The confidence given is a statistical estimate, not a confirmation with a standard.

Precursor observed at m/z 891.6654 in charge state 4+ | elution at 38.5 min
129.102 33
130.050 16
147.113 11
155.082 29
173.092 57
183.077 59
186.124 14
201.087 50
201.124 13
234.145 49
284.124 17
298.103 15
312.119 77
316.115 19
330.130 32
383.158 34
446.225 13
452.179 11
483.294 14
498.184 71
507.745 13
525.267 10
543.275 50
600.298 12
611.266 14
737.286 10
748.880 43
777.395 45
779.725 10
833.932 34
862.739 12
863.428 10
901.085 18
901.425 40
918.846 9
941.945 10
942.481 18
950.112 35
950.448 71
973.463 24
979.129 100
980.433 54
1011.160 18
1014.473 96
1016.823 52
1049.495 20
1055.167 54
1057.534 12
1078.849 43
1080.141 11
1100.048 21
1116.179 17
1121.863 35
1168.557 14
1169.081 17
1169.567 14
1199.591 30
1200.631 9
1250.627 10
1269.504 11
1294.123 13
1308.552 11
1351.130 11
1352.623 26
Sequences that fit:
1) EAEADLSFDSYHSTQTDLGPSLGKPGETSPPDSK, firm
Mods: none
Elemental formula: C152H231N39O60
Intensity explained: 82%
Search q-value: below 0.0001
Organism: Homo sapiens
Precursor neutral mass: 3562.632 Da
Residues the ladder does not order: E1-A2, S10-Y11, S13-D17, P20-L22, G23-K24, P25-G26, E27-S29, P31-D32
Matched peaks:
129.102: y1-H2O
147.113: y1
155.082: int GP
173.092: a2
183.077: b2-H2O
186.124: int GK
201.087: b2
201.124: int LS
234.145: y2
284.124: int PGE
298.103: int EAD-H2O
312.119: b3-H2O
316.115: int EAD
330.130: b3
383.158: b4-H2O
446.225: y4
483.294: int PSLGK
498.184: b5-H2O
507.745: y10(2+)
525.267: y5-H2O
543.275: y5
600.298: y12(2+)
611.266: b6-H2O
748.880: y15(2+)
777.395: y16(2+)
833.932: y17(2+)
862.739: y25(3+)
901.085: y26(3+)
901.425: y26(3+) isotope
950.112: y27(3+)
950.448: y27(3+) isotope
979.129: y28(3+)
1014.473: y10
1016.823: y29(3+)
1055.167: y30(3+)
1078.849: y31(3+)
1100.048: y22(2+)
1121.863: y32(3+)
1168.557: y23(2+)
1199.591: y12
1351.130: y26(2+)
1352.623: b26(2+)

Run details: This one is from Homo sapiens. Cleaved with trypsin. These are HCD spectra acquired on Q Exactive Plus.